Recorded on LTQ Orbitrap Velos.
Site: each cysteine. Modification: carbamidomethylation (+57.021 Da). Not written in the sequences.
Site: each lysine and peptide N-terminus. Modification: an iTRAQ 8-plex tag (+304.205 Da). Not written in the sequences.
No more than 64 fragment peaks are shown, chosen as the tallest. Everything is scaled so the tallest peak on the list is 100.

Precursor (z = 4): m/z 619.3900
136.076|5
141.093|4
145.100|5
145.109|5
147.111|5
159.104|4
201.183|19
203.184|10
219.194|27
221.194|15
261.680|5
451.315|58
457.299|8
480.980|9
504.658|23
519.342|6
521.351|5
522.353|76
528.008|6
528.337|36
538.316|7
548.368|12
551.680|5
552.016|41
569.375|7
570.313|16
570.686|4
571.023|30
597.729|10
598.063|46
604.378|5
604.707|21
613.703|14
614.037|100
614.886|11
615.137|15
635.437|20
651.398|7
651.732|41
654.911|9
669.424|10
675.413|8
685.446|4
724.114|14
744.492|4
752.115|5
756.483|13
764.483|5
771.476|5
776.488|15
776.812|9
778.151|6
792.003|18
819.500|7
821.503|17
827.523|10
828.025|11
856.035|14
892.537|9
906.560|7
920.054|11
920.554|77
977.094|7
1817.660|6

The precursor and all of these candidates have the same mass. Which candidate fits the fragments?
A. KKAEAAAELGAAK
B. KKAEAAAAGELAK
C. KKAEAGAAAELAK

KKAEAAAAGELAK, listed as B. How many b and y ions does each candidate match? 14 for A, 23 for B and 16 for C.

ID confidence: almost certain
Labelled peaks:
y2^2: 261.680
y1: 451.315
b4^3: 457.299
b5^3: 480.980
b6^3: 504.658
y2: 522.353
b7^3: 528.337
b8^3: 552.016
b9^3: 571.023
b10^3: 614.037
prec-18^4: 614.886
prec-18^4+i: 615.137
y3: 635.437
b11^3: 651.732
b12^3: 675.413
b4^2: 685.446
b6^2: 756.483
y4: 764.483
b7^2: 792.003
y5: 821.503
b8^2: 827.523
b8^2+i: 828.025
b9^2: 856.035
y6: 892.537
b10^2: 920.554
b11^2: 977.094